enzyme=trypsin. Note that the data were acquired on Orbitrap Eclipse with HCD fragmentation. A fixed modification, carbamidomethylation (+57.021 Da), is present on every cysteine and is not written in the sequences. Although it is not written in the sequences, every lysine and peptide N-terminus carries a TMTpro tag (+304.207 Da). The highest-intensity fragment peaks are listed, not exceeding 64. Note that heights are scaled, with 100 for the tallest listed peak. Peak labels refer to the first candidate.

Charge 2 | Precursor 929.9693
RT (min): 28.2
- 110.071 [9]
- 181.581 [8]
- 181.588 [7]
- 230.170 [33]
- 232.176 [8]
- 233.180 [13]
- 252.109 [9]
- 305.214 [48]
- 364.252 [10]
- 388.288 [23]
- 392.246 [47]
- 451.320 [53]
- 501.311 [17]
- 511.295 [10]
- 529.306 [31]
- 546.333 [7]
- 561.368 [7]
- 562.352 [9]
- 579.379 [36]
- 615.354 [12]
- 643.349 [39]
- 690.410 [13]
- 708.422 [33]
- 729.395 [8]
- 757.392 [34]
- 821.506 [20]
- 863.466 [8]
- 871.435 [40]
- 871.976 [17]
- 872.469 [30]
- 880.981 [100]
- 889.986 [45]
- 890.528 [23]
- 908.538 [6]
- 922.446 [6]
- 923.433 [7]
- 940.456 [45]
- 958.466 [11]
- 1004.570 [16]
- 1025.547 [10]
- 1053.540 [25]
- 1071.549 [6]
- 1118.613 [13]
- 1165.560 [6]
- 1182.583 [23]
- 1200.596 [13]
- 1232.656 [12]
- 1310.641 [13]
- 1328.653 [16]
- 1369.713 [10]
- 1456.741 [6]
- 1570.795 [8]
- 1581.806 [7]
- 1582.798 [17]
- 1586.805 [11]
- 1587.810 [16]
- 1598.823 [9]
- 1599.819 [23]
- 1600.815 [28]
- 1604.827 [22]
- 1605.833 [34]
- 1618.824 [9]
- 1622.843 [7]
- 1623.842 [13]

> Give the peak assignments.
{"y1": 451.320, "y2": 579.379, "y3": 708.422, "y4": 821.506, "b1": 392.246, "b2": 529.306, "b3": 643.349, "b4": 757.392, "b5": 871.435, "y2-H2O": 561.368, "y2-NH3": 562.352, "y3-H2O": 690.410, "y5-H3PO4": 890.528, "y6-H3PO4": 1004.570, "y7-H3PO4": 1118.613, "y8-H3PO4": 1232.656, "y9-H3PO4": 1369.713, "b2-H2O": 511.295, "b6-H3PO4": 940.456, "b7-H3PO4": 1053.540, "b8-H3PO4": 1182.583, "b9-H3PO4": 1310.641, "a1": 364.252, "a2": 501.311, "a3": 615.354, "a4": 729.395, "parent-H3PO4^2": 880.981, "int HN": 252.109, "immonium H": 110.071, "intact tag": 305.214}

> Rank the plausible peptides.
SHNNNS[+79.9663]IEQK
Estimated probability: 0.99

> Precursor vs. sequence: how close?
Theory gives m/z 929.9688; the error is then +0.5 ppm.